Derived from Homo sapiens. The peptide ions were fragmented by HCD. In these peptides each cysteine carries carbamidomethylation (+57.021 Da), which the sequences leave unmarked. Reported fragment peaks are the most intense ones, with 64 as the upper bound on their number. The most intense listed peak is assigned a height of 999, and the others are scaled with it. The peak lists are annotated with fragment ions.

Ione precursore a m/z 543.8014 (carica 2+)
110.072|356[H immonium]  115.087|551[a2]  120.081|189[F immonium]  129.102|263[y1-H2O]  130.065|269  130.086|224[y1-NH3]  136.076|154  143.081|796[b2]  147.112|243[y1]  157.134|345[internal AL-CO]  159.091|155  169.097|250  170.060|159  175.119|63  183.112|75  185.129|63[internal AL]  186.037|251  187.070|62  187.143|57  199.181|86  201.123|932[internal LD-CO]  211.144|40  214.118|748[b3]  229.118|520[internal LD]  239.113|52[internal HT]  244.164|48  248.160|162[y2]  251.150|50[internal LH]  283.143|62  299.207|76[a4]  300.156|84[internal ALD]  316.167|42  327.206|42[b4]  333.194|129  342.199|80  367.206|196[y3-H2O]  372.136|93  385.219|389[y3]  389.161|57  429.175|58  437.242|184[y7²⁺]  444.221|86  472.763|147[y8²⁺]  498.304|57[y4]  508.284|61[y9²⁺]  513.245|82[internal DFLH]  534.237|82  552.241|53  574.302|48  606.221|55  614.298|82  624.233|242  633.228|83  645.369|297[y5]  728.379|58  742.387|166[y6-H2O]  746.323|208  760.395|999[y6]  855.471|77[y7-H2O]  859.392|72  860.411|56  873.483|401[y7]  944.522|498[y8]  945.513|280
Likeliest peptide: AAALDFLHTK (99%)
PTMs: none; Molecular formula: C50H79N13O14; Theoretical neutral mass: 1085.5869 Da; Mass error: +1.2 ppm; Intensity explained: 72%; Protein: MAP kinase-interacting serine/threonine-protein kinase 1 (MKNK1, Q9BUB5); Location: 155-164; Organism: Homo sapiens; Stretches of unproven order: none